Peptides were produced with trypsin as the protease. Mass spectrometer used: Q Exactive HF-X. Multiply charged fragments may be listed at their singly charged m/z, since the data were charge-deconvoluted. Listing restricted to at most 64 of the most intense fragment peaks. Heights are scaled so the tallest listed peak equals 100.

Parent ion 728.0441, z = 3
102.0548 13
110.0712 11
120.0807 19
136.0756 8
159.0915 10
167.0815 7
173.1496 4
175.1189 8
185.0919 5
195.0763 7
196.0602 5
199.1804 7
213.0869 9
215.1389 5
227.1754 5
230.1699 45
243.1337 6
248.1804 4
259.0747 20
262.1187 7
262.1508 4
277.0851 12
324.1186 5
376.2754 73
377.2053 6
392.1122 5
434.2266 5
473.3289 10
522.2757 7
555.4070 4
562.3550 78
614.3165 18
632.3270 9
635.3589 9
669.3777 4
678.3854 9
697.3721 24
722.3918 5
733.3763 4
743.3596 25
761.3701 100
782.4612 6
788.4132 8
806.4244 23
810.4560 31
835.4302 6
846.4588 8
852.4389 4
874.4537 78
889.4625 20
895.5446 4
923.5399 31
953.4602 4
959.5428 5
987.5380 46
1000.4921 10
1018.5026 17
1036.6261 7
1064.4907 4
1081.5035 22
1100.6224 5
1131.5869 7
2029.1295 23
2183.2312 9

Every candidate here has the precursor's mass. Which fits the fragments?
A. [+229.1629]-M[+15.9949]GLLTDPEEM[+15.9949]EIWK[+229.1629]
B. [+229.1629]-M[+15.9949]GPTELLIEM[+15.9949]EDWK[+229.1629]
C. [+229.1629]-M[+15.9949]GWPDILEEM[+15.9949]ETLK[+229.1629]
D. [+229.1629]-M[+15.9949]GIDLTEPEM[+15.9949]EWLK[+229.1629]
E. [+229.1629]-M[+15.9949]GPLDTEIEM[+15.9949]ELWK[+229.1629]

Chosen: B ([+229.1629]-M[+15.9949]GPTELLIEM[+15.9949]EDWK[+229.1629]). Matched b and y ions per candidate: 4 for A, 11 for B, 4 for C, 3 for D and 4 for E.

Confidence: 0.99
Fragment ions:
mz,ion
376.2754,y1
562.3550,y2
806.4244,y4
953.4602,y5
377.2053,b1
434.2266,b2
632.3270,b4
761.3701,b5
874.4537,b6
987.5380,b7
1100.6224,b8
788.4132,y4-H2O
889.4625,y5-CH4SO
1018.5026,y6-CH4SO
1064.4907,y6-H2O
1131.5869,y7-CH4SO
614.3165,b4-H2O
697.3721,b5-CH4SO
743.3596,b5-H2O
810.4560,b6-CH4SO
923.5399,b7-CH4SO
1036.6261,b8-CH4SO
733.3763,a5
846.4588,a6
959.5428,a7
199.1804,internal LL-CO
215.1389,internal EL-CO
227.1754,internal LL
243.1337,internal EL
259.0747,internal EM[+15.9949]-H2O
277.0851,internal EM[+15.9949]
392.1122,internal M[+15.9949]ED
102.0548,immonium E
159.0915,immonium W
230.1699,cleaved tag